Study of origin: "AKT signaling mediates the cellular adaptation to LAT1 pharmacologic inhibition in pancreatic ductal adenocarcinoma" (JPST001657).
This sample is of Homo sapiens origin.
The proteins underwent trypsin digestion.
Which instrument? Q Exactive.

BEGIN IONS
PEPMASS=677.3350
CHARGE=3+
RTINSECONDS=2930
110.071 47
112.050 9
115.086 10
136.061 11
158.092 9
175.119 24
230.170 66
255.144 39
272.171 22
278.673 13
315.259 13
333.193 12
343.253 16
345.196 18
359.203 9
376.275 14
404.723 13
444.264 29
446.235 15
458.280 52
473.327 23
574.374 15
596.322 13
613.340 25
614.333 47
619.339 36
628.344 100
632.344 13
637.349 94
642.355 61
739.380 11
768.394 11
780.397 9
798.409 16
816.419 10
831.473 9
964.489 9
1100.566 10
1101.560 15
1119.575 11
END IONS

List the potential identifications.
(tmt)-DVPES(ph)PQHAADTPK(tmt), almost certain, 99%

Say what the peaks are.
imm(H) at 110.07; tag ion at 230.17; b1 at 345.20; y1 at 376.28; b2 at 444.26; y2 at 473.33; y3 at 574.37; b5-H3PO4 at 739.38; y6 at 831.47; b7-H3PO4 at 964.49

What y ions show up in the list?
y1, y2, y3 and y6.

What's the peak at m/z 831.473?
The peak at m/z 831.473 comes from y6, that is, the last 6 residues (AADTPK), charge 1+.